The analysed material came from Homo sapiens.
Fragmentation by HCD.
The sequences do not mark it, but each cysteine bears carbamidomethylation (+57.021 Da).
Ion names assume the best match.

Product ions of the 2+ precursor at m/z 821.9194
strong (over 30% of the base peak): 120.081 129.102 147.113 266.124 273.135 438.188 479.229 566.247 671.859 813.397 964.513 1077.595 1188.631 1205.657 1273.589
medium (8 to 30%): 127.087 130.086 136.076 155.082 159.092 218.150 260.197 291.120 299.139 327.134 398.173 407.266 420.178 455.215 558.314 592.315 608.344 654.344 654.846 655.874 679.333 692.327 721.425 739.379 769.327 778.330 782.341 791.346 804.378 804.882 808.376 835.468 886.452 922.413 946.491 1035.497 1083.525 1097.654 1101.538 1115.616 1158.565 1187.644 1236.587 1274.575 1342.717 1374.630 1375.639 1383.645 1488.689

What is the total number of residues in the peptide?
13 residues long.

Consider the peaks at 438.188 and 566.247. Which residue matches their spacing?
Delta = 128.059; match: glutamine (Q) (residue mass 128.059).

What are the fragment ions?
y11^2+ = 671.859, y9 = 1077.595, y10 = 1205.657, b3 = 438.188, F immonium = 120.081, y1 = 147.113, a2 = 273.135, int. HQ = 266.124, y8 = 964.513, y1-H2O = 129.102, b4 = 566.247, y10-NH3 = 1188.631, y11 = 1342.717, y7 = 835.468, b3-H2O = 420.178, y1-NH3 = 130.086, y5 = 608.344, y2 = 260.197, b7 = 922.413, W immonium = 159.092, b5 = 679.333, b10 = 1236.587, b11 = 1383.645, b11^2+ = 692.327, b6-NH3 = 791.346, b6 = 808.376, b8 = 1035.497, y3 = 407.266, y8-H2O = 946.491, y6 = 721.425, y10-H2O = 1187.644

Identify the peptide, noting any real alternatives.
NWHQLENLSNFIK
Confidence: firm